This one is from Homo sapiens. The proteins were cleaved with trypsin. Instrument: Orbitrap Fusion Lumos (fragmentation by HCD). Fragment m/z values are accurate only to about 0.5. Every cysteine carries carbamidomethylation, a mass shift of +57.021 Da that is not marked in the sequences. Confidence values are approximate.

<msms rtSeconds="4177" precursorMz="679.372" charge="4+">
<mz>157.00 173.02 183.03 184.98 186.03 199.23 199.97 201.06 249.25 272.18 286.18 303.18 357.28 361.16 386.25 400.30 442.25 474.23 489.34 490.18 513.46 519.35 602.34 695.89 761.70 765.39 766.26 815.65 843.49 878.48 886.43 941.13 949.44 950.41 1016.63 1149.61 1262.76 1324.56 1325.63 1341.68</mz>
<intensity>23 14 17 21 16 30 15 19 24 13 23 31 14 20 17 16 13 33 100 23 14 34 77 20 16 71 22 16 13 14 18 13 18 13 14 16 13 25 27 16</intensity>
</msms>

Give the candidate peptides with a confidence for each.
GLQTVHINENFAKLAEALYIADRK
Probability correct: 0.99

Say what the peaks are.
286.18: y2-NH3+ | 303.18: y2+ | 400.30: b4+ | 489.34: y4+ | 490.18: y4+ iso1 | 602.34: y5+ | 695.89: y12++ | 765.39: y6+ | 766.26: y6+ iso1 | 878.48: y7+ | 949.44: y8+ | 950.41: y8+ iso1 | 1149.61: y10+ | 1262.76: y11+ | 1324.56: b12+

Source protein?
SNW domain-containing protein 1 (SNW1, Q13573), residues 274 to 297.

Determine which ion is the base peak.
The peak at m/z 489.34 is assigned to y4+, which represents the last 4 residues (ADRK), charge 1+.